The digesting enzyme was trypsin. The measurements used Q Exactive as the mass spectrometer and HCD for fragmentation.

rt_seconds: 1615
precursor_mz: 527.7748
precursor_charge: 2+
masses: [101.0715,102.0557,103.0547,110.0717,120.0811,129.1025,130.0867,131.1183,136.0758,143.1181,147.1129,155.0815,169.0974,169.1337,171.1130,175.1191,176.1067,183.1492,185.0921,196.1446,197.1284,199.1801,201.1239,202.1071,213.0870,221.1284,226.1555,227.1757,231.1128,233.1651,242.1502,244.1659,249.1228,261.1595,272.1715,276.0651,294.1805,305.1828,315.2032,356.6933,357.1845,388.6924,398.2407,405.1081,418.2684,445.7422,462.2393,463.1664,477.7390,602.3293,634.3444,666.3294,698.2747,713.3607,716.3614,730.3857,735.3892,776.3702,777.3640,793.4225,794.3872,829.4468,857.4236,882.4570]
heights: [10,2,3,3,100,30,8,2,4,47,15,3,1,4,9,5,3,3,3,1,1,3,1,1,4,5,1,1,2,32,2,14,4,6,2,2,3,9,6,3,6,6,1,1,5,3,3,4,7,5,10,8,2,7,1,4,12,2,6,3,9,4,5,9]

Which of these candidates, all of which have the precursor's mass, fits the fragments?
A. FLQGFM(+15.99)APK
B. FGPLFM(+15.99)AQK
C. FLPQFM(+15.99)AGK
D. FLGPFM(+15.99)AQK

A - FLQGFM(+15.99)APK. The b and y ions that match come to 7 for A, 1 for B, 3 for C and 3 for D.

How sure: 99%
Peak assignments: 120.0811 (Imm-F) | 233.1651 (a2) | 129.1025 (y1-H2O) | 147.1129 (y1) | 244.1659 (y2) | 101.0715 (Imm-Q) | 794.3872 (y7) | 666.3294 (y6) | 130.0867 (y1-NH3) | 777.3640 (y7-NH3) | 315.2032 (y3) | 261.1595 (b2) | 602.3293 (y6-CH4SO) | 730.3857 (y7-CH4SO) | 462.2393 (y4) | 242.1502 (int LQ) | 226.1555 (y2-H2O) | 398.2407 (y4-CH4SO) | 169.0974 (int AP)